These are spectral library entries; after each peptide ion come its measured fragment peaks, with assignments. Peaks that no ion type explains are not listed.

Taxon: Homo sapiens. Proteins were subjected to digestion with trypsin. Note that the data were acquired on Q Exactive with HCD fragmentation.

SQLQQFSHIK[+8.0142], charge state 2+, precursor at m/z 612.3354
101.071   16 imm Q
110.072   27 imm H
120.081   16 imm F
137.117   19 y1-H2O
155.128   23 y1
199.073   11 b2-NH3
216.099   100 b2
242.149   12 internal QL
405.271   17 y3
439.740   12 y7-NH3²⁺
492.299   15 y4
639.367   24 y5
767.426   33 y6
878.457   29 y7-NH3
895.482   36 y7
1008.567   28 y8
Confidence: 99%

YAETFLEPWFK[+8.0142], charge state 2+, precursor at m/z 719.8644
102.056   7 imm E
120.081   22 imm F
136.076   100 imm Y
137.117   6 y1-H2O
155.127   10 y1
159.092   8 imm W
173.092   4 internal AE-CO
201.088   6 internal AE
207.113   71 a2
213.088   7 internal ET-H2O
221.129   5 internal TF-CO
231.098   23 internal ET
235.108   47 b2
243.135   5 internal LE
249.124   6 internal TF
256.146   10 internal PW-CO
261.160   5 internal FL
284.142   17 internal PW
302.197   20 y2
364.153   8 b3
431.210   10 internal PWF
488.275   7 y3
585.329   76 y4
696.358   9 y5-H2O
714.370   13 y5
827.458   16 y6
974.528   15 y7
1075.573   14 y8
1204.607   10 y9
1205.615   11 y9 M+1
Confidence: 99%

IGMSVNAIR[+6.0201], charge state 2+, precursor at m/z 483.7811
104.054   51 imm M
143.118   10 a2
171.113   23 b2
181.140   20 y1
365.263   6 y3
479.306   24 y4
578.373   20 y5
665.406   68 y6
796.449   28 y7
835.452   4 y8-H2O
853.469   100 y8
Confidence: 99%

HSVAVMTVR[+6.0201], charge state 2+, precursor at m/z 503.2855
104.054   5 imm M
110.072   100 imm H
181.139   12 y1
197.104   6 a2
225.099   26 b2
240.134   5 internal SVA-H2O
258.146   6 internal SVA
494.276   16 b5
682.397   13 y6
781.472   28 y7
868.503   35 y8
Confidence: 99%

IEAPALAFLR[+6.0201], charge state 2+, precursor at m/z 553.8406
102.055   9 imm E
120.081   91 imm F
141.102   23 internal AP-CO
169.097   33 internal AP
181.139   20 y1
215.139   55 a2
243.134   95 b2
282.182   13 internal PAL
314.170   13 b3
397.256   53 y7²⁺
441.294   9 y3
512.328   26 y4
625.416   30 y5
696.450   25 y6
793.504   100 y7
864.543   72 y8
993.593   24 y9
Confidence: 90%

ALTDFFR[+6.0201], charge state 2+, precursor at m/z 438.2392
120.081   34 imm F
157.134   100 a2
181.139   33 y1
185.128   27 b2
217.083   7 internal TD
311.181   14 y2-NH3
328.206   10 y2
364.149   7 internal TDF
393.712   10 y6-H2O²⁺
475.277   54 y3
590.301   24 y4
691.352   96 y5
Confidence: 99%